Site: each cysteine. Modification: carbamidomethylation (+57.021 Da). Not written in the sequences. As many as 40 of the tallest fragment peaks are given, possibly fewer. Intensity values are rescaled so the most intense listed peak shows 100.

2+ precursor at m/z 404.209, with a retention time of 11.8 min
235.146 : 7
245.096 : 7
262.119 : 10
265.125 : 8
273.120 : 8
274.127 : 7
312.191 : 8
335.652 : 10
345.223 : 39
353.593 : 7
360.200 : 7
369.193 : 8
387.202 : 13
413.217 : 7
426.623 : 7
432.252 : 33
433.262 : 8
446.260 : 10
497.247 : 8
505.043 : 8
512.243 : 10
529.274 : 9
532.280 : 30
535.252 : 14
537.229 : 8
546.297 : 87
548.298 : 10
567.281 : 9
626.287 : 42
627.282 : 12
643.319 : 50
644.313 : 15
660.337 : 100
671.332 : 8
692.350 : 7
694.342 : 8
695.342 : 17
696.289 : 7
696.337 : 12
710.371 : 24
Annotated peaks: y3 +AVR at 345.223, y4 +S at 432.252, y5 +N at 546.297, y6 +N at 660.337, b2 +FN at 262.119, y5-NH3 at 529.274, y6-NH3 at 643.319, b2-NH3 at 245.096, int NSA at 273.120
Peptide call: FNNSAVR 0.98
Elemental formula: C34H54N12O11; Calculated monoisotopic mass: 806.4035 Da; Intensity explained: 49%; Cleavages seen: 4 of 6; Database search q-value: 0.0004; Precursor neutral mass: 806.403 Da; Residues the ladder does not order: A5-R7

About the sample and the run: Sampled organism(s): Flavobacterium sp. F52. Sample details: material: whole cells; medium: minimal A medium with glucose. The sample was digested using trypsin. Spectra were acquired on Orbitrap Fusion.